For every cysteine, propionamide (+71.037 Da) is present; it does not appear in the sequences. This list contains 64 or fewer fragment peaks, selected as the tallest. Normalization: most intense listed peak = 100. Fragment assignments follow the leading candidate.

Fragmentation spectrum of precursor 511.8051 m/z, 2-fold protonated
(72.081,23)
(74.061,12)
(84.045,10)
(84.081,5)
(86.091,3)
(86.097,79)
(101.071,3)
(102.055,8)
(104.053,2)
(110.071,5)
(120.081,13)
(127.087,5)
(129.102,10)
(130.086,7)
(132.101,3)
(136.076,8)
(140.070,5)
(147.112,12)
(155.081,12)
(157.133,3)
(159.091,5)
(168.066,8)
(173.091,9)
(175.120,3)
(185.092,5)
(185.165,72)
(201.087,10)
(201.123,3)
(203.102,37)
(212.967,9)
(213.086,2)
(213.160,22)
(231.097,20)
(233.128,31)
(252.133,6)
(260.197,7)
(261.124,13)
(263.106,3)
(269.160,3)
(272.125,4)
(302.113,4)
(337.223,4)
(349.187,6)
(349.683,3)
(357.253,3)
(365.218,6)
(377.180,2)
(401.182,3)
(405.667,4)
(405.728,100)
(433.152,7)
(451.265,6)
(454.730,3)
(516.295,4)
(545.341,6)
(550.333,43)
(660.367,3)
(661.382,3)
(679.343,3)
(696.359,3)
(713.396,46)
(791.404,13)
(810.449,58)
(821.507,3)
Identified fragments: 72.081 V immonium | 86.097 L/I immonium | 132.101 y1 | 136.076 Y immonium | 185.165 a2 | 213.160 b2 | 233.128 internal PY-CO | 261.124 internal PY | 405.728 y6²⁺ | 451.265 y3 | 516.295 internal PYVR | 550.333 y4 | 713.396 y5 | 810.449 y6
Likeliest peptide: VIPYVRYL
Match confidence: near certain
Calculated mass: 1021.5961 Da
Mass error: -0.4 ppm
Bonds covered: 5 of 7
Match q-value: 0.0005
Source protein: Alpha-S2-casein (CSN1S2, P02663)
Protein's organism: Bos taurus
Observed mass: 1021.596 Da
Residues the ladder does not order: V1-I2, R6-Y7

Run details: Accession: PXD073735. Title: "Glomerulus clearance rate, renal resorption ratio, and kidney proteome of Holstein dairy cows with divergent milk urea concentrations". The sample was taken from Bos taurus. Sample details: strain: German Holstein; material: kidney cortex and medulla; medium: total mixed ration, 15% crude protein. Protein cleavage by trypsin. Run on Q Exactive HF.